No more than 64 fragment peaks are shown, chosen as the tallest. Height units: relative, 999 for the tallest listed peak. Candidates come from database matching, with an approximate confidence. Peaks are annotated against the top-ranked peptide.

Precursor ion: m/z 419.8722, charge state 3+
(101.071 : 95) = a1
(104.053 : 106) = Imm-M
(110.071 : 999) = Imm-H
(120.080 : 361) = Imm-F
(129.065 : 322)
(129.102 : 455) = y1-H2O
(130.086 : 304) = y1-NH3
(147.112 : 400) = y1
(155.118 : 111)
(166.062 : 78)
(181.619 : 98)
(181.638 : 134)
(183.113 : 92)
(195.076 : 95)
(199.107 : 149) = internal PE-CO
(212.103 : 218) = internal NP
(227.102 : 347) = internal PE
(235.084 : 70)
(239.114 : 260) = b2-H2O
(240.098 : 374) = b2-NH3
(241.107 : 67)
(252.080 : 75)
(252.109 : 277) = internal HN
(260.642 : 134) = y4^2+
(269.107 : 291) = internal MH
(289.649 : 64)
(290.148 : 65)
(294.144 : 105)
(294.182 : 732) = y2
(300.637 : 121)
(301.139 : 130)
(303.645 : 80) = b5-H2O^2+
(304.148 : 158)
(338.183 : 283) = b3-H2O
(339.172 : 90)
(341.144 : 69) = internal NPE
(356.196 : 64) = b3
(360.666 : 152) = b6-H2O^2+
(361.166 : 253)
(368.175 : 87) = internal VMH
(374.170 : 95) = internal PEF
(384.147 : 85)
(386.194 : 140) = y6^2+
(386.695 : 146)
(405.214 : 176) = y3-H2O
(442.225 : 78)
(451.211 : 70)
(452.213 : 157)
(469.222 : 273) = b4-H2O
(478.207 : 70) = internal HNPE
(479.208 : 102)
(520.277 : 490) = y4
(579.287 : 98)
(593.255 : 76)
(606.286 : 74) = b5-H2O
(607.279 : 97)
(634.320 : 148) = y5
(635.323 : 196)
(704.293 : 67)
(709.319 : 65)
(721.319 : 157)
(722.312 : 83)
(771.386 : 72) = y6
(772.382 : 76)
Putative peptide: QQVMHNPEFK
Posterior probability: 0.99
Intensity explained: 68%
Cleavages seen: 6 of 9
Cleavage: one end was not made by the enzyme

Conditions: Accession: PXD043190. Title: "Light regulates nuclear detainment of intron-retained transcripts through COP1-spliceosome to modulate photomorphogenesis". Biological source: Arabidopsis thaliana. The digestion used trypsin. MS2 spectra: HCD, acquired on Orbitrap Fusion.